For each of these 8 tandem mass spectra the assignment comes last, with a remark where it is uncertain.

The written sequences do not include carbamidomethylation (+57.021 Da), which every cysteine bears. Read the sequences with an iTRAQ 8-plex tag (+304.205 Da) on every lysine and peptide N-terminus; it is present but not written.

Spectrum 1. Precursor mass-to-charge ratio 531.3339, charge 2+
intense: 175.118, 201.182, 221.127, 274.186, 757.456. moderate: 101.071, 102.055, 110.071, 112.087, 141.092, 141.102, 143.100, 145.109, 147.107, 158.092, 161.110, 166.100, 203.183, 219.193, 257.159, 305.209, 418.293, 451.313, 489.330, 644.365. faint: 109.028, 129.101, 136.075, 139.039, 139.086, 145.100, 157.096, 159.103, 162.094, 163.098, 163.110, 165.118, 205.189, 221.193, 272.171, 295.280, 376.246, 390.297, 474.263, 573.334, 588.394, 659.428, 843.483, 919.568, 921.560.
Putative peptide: LAVAEVR 0.99
Theoretical neutral mass: 1060.6547 Da
Ion assignments: 274.19 y2+, 175.12 y1+, 418.29 b1+, 489.33 b2+, 305.21 intact tag, 644.37 y6+, 112.09 immonium R-NH3, 102.06 immonium E, 158.09 y1-NH3+, 257.16 y2-NH3+, 588.39 b3+, 659.43 b4+, 390.30 a1+, 573.33 y5+, 474.26 y4+

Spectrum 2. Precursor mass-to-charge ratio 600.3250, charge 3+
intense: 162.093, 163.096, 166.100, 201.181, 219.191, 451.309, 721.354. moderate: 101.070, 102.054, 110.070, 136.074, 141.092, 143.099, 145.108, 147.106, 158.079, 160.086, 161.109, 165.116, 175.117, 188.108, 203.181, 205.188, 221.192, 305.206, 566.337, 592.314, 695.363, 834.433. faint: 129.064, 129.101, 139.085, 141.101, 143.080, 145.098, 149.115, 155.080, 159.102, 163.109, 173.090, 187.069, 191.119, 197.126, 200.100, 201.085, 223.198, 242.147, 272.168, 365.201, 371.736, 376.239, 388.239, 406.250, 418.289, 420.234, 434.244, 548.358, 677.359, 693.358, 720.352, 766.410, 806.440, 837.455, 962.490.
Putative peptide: TGEELQAAEDK 0.90
Theoretical neutral mass: 1797.9570 Da
Ion assignments: 721.35 b4+, 451.31 y1+, 102.05 immonium E, 101.07 immonium Q, 305.21 intact tag, 592.31 b3+, 566.34 y2+, 834.43 b5+, 766.41 y4+, 406.25 b1+, 837.46 y5+, 962.49 b6+, 693.36 a4+, 806.44 a5+, 677.36 y3-H2O+

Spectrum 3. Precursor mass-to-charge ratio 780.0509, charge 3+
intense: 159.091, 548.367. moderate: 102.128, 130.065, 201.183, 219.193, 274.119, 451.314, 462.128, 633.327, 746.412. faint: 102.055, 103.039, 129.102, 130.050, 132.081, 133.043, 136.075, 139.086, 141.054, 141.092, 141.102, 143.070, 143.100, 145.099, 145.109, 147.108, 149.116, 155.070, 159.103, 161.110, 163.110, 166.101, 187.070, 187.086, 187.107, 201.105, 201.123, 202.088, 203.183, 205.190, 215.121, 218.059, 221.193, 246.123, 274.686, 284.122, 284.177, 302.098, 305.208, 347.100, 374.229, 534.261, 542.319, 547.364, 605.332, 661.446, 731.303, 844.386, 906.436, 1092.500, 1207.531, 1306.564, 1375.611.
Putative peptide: S[Phospho]CVLCGEDVSWLPK 0.99
Theoretical neutral mass: 2337.1360 Da
Ion assignments: 159.09 immonium W, 548.37 y2+, 451.31 y1+, 746.41 b4-H3PO4+, 633.33 b3-H3PO4+, 462.13 internal CGED, 274.12 internal LC, 1207.53 b8-H3PO4+, 133.04 immonium C(cam), 302.10 internal GED, 844.39 b4+, 305.21 intact tag, 187.07 internal GE, 347.10 internal CGE, 731.30 b3+, 906.44 b5-H3PO4+, 534.26 b2-H3PO4+, 187.11 internal VS, 1092.50 b7-H3PO4+, 274.69 y2++, 661.45 y3+, 246.12 internal LC-CO, 218.06 internal CG, 102.06 immonium E

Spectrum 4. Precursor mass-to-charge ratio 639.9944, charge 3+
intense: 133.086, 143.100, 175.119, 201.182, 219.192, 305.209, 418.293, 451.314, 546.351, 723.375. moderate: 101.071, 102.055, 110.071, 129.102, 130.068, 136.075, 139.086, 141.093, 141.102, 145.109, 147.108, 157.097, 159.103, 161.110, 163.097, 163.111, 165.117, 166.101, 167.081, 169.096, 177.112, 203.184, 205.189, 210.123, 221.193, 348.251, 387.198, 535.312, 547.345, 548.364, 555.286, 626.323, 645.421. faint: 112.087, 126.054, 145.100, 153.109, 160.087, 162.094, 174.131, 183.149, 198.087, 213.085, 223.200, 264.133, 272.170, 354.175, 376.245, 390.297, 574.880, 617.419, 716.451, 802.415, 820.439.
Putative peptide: LAGVASGAS[Phospho]PPAPAPDR 0.65 / LAGVAS[Phospho]GASPPAPAPDR 0.30
Localization is not certain.
Ion assignments under the best match: 723.38 y7+, 175.12 y1+, 418.29 b1+, 546.35 b3+, 305.21 intact tag, 555.29 y5+, 645.42 b4+, 387.20 y3+, 626.32 y6+, 390.30 a1+, 820.44 y8+, 802.42 y8-H2O+, 112.09 immonium R-NH3, 716.45 b5+

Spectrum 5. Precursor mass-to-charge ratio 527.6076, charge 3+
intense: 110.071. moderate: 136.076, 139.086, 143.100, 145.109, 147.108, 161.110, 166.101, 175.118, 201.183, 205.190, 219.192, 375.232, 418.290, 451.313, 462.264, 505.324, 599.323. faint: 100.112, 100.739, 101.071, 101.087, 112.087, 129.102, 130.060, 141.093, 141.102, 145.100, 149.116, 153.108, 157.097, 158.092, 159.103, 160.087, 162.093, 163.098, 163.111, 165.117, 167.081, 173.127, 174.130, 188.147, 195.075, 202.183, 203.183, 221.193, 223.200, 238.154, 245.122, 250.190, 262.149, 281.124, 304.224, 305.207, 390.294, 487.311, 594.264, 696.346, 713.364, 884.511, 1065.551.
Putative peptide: LSVS[Phospho]PNHSISR 0.98
Theoretical neutral mass: 1579.8026 Da
Ion assignments: 110.07 immonium H, 462.26 y4+, 175.12 y1+, 418.29 b1+, 599.32 y5+, 505.32 b2+, 375.23 y3+, 112.09 immonium R-NH3, 158.09 y1-NH3+, 713.36 y6+, 884.51 b6-H3PO4+, 487.31 b2-H2O+, 245.12 y2-NH3+, 390.29 a1+, 262.15 y2+

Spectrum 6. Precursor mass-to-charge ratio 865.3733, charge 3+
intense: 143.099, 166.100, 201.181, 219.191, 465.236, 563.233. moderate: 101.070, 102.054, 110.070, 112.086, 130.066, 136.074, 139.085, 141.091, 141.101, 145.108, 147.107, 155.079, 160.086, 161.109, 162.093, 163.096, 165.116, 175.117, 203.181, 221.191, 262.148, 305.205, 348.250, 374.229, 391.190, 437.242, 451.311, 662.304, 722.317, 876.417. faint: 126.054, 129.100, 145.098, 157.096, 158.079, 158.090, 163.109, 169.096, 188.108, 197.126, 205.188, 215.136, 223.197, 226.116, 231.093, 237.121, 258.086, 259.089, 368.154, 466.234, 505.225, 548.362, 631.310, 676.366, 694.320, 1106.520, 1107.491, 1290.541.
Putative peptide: CPCPGS[Phospho]GSVSDTETLVGDESR 0.40 / CPCPGSGSVS[Phospho]DTETLVGDESR 0.30 / CPCPGSGS[Phospho]VSDTETLVGDESR 0.15 / other 0.15
Localization is not certain.
Ion assignments under the best match: 465.24 b1+, 563.23 y5+, 662.30 y6+, 175.12 y1+, 722.32 b3+, 262.15 y2+, 391.19 y3+, 112.09 immonium R-NH3, 102.05 immonium E, 437.24 a1+, 1106.52 y10+, 158.09 y1-NH3+, 694.32 a3+

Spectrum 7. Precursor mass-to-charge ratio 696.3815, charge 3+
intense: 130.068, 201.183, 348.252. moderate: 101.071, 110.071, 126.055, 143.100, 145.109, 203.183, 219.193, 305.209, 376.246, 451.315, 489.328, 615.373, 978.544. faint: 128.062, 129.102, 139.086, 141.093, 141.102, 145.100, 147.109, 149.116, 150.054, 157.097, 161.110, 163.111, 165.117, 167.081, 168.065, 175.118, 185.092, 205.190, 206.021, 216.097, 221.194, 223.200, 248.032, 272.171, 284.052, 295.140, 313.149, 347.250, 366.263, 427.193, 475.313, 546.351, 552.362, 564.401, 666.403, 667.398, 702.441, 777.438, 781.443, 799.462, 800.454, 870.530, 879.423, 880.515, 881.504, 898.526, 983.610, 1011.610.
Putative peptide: ALGS[Phospho]PSVLPSQNTK 0.98
Theoretical neutral mass: 2086.1285 Da
Ion assignments: 348.25 a1+, 376.25 b1+, 615.37 b4-H3PO4+, 451.32 y1+, 305.21 intact tag, 489.33 b2+, 101.07 immonium Q, 978.54 y6+, 552.36 y2+, 666.40 y3+, 879.42 b6-H2O+, 295.14 internal PSQ-H2O, 898.53 b7-H3PO4+, 1011.61 b8-H3PO4+, 799.46 b6-H3PO4+, 313.15 internal PSQ, 777.44 y4-NH3+, 546.35 b3+, 427.19 internal PSQN

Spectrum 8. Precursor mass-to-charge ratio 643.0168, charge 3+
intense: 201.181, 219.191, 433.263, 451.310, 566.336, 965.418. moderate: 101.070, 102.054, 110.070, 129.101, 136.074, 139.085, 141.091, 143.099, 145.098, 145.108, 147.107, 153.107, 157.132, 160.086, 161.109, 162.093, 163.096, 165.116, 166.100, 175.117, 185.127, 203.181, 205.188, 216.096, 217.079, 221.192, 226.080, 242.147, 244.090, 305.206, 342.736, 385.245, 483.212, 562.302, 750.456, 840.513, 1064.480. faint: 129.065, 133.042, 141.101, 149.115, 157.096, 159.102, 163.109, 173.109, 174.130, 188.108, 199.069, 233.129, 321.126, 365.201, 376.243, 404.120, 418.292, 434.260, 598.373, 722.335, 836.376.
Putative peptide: QECNEVLALDK 0.99
Theoretical neutral mass: 1926.0342 Da
Ion assignments: 451.31 y1+, 965.42 b5+, 433.26 b1+, 566.34 y2+, 305.21 intact tag, 102.05 immonium E, 750.46 y4+, 1064.48 b6+, 562.30 b2+, 101.07 immonium Q, 836.38 b4+, 722.34 b3+, 133.04 immonium C(cam), 404.12 internal ECN

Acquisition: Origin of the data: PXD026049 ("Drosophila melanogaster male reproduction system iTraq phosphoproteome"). The sample was prepared from Drosophila melanogaster. The study asks how Wolbachia (wMel) infection changes the phosphoproteome of the male reproductive system of Drosophila melanogaster, in relation to spermatogenesis. Male reproductive systems from Wolbachia-infected flies and uninfected (Wolbachia-free) flies were compared in three biological replicates each using iTRAQ labelling and phosphopeptide enrichment. Sample conditions: material: male reproductive system (testis, accessory gland, ejaculatory duct, ejaculatory bulb); extract: TiO2 phosphopeptide enrichment; mixed conditions: Wolbachia wMel-infected and uninfected males, 3 replicates each. Protein cleavage by trypsin. Instrument: Q Exactive HF, HCD.